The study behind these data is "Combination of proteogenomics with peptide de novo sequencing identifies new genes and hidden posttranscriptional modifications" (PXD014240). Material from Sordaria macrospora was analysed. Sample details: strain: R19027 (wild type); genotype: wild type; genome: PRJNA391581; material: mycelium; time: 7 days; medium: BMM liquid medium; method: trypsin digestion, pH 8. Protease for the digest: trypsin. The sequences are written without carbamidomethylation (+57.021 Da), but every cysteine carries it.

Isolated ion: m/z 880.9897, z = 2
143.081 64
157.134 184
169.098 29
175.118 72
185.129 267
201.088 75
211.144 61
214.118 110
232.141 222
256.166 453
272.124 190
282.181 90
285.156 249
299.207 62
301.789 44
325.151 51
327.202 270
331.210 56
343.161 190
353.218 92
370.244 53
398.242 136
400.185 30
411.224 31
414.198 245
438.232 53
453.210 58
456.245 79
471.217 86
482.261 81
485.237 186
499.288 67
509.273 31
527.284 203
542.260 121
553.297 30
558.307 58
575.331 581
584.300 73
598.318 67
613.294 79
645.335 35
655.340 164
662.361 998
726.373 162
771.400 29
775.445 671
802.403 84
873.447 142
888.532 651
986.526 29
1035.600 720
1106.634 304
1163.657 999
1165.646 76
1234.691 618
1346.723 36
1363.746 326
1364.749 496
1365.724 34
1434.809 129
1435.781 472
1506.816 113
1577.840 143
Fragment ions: 1163.657 y11 | 662.361 y6 | 1035.600 y9 | 775.445 y7 | 888.532 y8 | 1234.691 y12 | 575.331 y5 | 1364.749 y13 isotope | 256.166 b3 | 1363.746 y13 | 1106.634 y10 | 327.202 b4 | 185.129 b2 | 232.141 y2 | 527.284 b6 | 272.124 internal-AAE | 343.161 internal-AAAE | 157.134 a2 | 655.340 b8 | 726.373 b9 | 873.447 b10 | 398.242 b5 | 214.118 internal-AAA | 201.088 internal-AE | 175.118 y1 | 499.288 a6 | 598.318 b7 | 143.081 internal-AA | 299.207 a4 | 558.307 y5-NH3 | 331.210 y3 | 370.244 a5 | 1346.723 y13-NH3 | 645.335 y6-NH3 | 509.273 b6-H2O | 986.526 b11
Leading candidate: AIAAAEAGAFLISPFVGR [99%]
Modified residues: none
Chemical formula: C82H129N21O22
Calculated monoisotopic mass: 1759.9621 Da
Backbone bonds with an ion: 15 of 17
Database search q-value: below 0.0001
From protein: Transaldolase (SMACR_05032, A0A8S9A325)
Measured neutral mass: 1759.965 Da
Peptide ends: one end was not made by the enzyme
Residues whose order the peaks leave open: A1-I2, P14-F15